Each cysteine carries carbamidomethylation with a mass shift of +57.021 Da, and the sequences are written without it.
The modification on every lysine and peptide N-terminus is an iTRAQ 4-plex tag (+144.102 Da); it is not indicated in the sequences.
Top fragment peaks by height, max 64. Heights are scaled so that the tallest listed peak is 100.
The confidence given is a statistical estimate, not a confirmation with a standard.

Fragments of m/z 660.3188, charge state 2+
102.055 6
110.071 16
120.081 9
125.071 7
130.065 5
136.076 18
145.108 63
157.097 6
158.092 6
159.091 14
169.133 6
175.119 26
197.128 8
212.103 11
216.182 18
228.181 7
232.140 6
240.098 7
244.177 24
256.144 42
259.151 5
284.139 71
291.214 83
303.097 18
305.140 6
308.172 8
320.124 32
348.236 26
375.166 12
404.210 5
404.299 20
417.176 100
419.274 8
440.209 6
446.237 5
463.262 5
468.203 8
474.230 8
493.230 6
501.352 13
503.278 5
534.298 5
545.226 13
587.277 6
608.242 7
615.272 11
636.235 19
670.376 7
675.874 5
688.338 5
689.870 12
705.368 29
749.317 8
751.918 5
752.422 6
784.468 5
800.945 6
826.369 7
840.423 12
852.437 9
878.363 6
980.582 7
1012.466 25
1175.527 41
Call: YCFPNYVGR
Match confidence: 99%
Next best: none close
Chemical formula: C58[13C]3H86N15[15N]O15S | Theoretical neutral mass: 1318.6250 Da | Mass error: -1.5 ppm | Neutral mass: 1318.623 Da | Order taken from the database: P4-N5, Y6-V7
Assigned peaks:
* 120.081 = Imm-F
* 136.076 = Imm-Y
* 145.108 = intact tag
* 158.092 = y1-NH3
* 175.119 = y1
* 232.140 = y2
* 308.172 = b1
* 440.209 = a2
* 468.203 = b2
* 587.277 = a3
* 615.272 = b3
* 688.338 = y6-NH3
* 705.368 = y6
* 826.369 = b5
* 852.437 = y7
* 1012.466 = y8

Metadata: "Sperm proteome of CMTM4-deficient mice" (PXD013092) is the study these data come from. Source organism: Mus musculus. Sample conditions: material: sperm; itraq mix: Cmtm4 knockout and wild type. Proteins were proteolysed with trypsin. For these measurements the instrument was Q Exactive.